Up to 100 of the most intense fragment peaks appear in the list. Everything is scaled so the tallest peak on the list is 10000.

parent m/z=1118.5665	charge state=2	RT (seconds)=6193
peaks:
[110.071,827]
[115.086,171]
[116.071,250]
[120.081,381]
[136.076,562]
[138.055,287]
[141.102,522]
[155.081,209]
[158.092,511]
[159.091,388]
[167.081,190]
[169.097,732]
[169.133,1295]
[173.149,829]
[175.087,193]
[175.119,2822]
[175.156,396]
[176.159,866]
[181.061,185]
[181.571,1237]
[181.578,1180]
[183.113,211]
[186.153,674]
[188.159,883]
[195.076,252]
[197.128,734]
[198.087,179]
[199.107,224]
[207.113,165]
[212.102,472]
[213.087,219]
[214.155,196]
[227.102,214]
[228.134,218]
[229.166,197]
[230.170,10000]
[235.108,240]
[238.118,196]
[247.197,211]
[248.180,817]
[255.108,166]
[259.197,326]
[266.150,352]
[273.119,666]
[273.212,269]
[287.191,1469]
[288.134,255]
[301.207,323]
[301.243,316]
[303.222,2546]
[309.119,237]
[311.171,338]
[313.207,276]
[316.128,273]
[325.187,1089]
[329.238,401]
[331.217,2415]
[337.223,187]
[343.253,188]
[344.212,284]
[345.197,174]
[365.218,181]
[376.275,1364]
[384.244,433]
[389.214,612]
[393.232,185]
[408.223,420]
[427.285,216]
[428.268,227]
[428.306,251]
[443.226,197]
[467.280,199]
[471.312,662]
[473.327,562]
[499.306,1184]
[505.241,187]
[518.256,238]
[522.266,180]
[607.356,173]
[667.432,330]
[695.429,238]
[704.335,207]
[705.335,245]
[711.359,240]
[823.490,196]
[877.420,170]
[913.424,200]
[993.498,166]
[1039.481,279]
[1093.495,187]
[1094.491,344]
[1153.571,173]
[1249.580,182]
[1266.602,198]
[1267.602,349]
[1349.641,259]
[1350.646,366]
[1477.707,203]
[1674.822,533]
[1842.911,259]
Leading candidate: [+229.1629]-TPAPVQM[+15.9949]NLYATWEVDR
P(correct): 0.99
Monoisotopic mass: 2235.1197 Da; Mass error: -0.6 ppm; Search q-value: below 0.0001; Protein match: Phosphofurin acidic cluster sorting protein 1 (Pacs1, Q8K212); Protein positions: 93-109; Observed mass: 2235.118 Da; Order taken from the database: P4-V5, N8-L9, Y10-T12, V15-D16
Fragment matches: 230.170 cleaved tag | 175.119 y1 | 303.222 a1 | 331.217 b1 | 499.306 b3 | 325.187 int PVQ | 273.119 y2-NH3 | 471.312 a3 | 389.214 y3 | 136.076 immonium Y | 158.092 y1-NH3 | 159.091 immonium W | 1350.646 y11-CH4SO isotope | 266.150 int PAP | 667.432 a5 | 1039.481 y8 | 1349.641 y11-CH4SO | 518.256 y4 | 695.429 b5 | 428.268 b2 | 704.335 y5 | 1477.707 y12-CH4SO | 1266.602 y10 | 823.490 b6 | 1249.580 y10-NH3 | 365.218 int PAPV

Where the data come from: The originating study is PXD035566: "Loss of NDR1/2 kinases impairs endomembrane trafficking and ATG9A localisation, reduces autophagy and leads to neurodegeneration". Source organism: Mus musculus. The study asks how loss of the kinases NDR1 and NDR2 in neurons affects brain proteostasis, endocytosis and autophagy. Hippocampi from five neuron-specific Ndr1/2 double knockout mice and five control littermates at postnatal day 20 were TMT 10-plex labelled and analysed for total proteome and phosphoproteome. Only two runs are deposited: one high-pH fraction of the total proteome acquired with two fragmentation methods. Sample details: strain: C57BL/6J background; material: hippocampus; time: postnatal day 20; extract: total proteome (phospho-enrichment flow-through), high-pH reversed-phase fraction; tmt mix: 5 control and 5 Ndr1/2 double knockout hippocampi; fraction: high-pH fraction 4. Proteins were subjected to digestion with trypsin. The measurements used Orbitrap Eclipse as the mass spectrometer and HCD for fragmentation.